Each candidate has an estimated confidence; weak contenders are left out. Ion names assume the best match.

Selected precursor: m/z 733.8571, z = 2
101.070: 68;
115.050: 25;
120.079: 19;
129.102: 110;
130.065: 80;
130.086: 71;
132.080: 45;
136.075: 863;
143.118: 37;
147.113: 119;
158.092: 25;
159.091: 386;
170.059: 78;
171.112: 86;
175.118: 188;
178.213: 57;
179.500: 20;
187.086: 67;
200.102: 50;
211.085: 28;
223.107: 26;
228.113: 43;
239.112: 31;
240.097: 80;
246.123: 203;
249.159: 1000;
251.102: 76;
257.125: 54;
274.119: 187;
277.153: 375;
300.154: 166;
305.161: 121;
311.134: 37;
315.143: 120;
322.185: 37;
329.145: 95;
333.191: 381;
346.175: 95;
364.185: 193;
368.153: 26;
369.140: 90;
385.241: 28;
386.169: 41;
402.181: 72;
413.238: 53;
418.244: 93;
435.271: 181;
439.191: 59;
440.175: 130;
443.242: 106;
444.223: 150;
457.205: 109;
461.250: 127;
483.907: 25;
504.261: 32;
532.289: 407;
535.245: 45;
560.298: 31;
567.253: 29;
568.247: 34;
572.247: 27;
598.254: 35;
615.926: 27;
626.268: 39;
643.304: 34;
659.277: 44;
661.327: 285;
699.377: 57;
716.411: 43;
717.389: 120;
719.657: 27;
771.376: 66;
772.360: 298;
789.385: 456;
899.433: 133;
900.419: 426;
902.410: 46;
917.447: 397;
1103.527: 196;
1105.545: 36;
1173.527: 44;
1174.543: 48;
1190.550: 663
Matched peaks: y1 at 147.11, y2 at 333.19, y3 at 461.25, y4 at 532.29, y5 at 661.33, y6 at 789.39, y7 at 917.45, y8 at 1103.53, y9 at 1190.55, b2 at 277.15, b3 at 364.19, y1-H2O at 129.10, y1-NH3 at 130.09, y3-NH3 at 444.22, y6-H2O at 771.38, y6-NH3 at 772.36, y7-H2O at 899.43, y7-NH3 at 900.42, y9-NH3 at 1173.53, b3-H2O at 346.18, a2 at 249.16, internal-AQ at 200.10, internal-YS-CO at 223.11, internal-SW-CO at 246.12, internal-YS at 251.10, internal-QQ at 257.13, internal-SW at 274.12, internal-QEA-H2O at 311.13, internal-WQ at 315.14, internal-QEA at 329.15, internal-QQE-H2O at 368.15, internal-QQE at 386.17, internal-QQEA at 457.21, internal-WQQE at 572.25, imm. Q at 101.07, imm. Y at 136.08, imm. W at 159.09
Candidates: {"LYSWQQEAQWK": "confident"}
Formula: C69H95N17O19 | Monoisotopic mass: 1465.6990 Da | Mass error: +0.4 ppm | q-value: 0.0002 | Precursor neutral mass: 1465.700 Da | Order not fixed by the main ion series: L1-Y2

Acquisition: Enzymatic digestion was performed using trypsin. The mass spectrometer used for acquisition was Orbitrap Fusion Lumos.